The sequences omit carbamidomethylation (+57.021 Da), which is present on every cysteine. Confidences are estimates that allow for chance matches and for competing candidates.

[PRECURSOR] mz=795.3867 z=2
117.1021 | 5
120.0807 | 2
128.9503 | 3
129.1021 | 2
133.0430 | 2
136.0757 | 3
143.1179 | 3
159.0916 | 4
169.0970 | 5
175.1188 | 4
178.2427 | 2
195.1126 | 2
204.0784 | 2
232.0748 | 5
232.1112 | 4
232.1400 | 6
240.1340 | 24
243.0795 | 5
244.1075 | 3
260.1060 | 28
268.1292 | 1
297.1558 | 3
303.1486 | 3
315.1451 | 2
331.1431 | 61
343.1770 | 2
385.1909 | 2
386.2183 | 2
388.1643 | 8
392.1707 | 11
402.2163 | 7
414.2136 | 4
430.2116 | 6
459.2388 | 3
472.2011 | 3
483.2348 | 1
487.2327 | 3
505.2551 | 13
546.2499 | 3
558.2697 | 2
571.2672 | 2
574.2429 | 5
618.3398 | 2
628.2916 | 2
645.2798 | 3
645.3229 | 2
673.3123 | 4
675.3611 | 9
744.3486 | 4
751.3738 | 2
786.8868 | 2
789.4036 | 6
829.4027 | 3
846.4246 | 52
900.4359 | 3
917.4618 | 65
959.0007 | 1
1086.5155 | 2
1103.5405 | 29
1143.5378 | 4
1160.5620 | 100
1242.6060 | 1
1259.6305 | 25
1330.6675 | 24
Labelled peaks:
133.04 → imm(C(cam))
159.09 → imm(W)
175.12 → y1
204.08 → int CA-CO
232.07 → int CA
232.11 → a2
232.14 → y2
244.11 → int GW
260.11 → b2
303.15 → a3
315.15 → int GWA
331.14 → b3
343.18 → int VGW
388.16 → int CAVG
392.17 → y3
402.22 → a4
414.21 → int AVGW
430.21 → b4
459.24 → y9++
487.23 → b5
505.26 → y4
618.34 → y5
673.31 → b6
675.36 → y6
744.35 → b7
789.40 → y7
829.40 → y8-NH3
846.42 → y8
900.44 → y9-NH3
917.46 → y9
1086.52 → y10-NH3
1103.54 → y10
1143.54 → y11-NH3
1160.56 → y11
1242.61 → y12-NH3
1259.63 → y12
1330.67 → y13
Candidate: VCAVGWAGNGILCGR
Confidence: very high
Theoretical neutral mass: 1588.7603 Da
Matched intensity: 85%
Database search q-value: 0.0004
Taxon: Homo sapiens
Observed mass: 1588.759 Da
Order taken from the database: V1-C2

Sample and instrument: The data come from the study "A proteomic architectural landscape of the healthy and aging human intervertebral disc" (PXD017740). The sample under study is from Homo sapiens. The digesting enzyme was trypsin. Note that the data were acquired on Orbitrap Fusion Lumos with HCD fragmentation.